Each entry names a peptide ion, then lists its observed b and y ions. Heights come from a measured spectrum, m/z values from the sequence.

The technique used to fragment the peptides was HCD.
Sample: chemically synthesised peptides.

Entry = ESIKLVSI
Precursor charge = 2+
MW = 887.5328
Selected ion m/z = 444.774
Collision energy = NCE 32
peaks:
132.102   779 = y1
217.082   50 = b2
219.134   999 = y2
318.202   20 = y3
330.166   30 = b3
458.261   50 = b4
559.381   160 = y5
571.345   130 = b5
670.413   90 = b6
672.465   50 = y6
757.445   50 = b7
759.497   20 = y7
$$$$

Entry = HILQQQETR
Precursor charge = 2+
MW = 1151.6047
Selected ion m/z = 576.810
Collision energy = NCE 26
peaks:
175.119   30 = y1
251.150   519 = b2
276.167   50 = y2
364.234   70 = b3
492.293   30 = b4
508.280   40 = y8^2+
533.268   30 = y4
661.326   70 = y5
789.385   180 = y6
877.453   40 = b7
902.469   999 = y7
1015.553   180 = y8
$$$$

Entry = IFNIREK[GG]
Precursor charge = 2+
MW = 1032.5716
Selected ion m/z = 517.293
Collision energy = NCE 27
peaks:
261.156   250 = y1
375.203   80 = b3
387.217   30 = y5^2+
390.198   20 = y2
460.751   150 = y6^2+
488.287   10 = b4
546.299   140 = y3
644.388   50 = b5
659.383   160 = y4
773.426   999 = y5
920.495   370 = y6
$$$$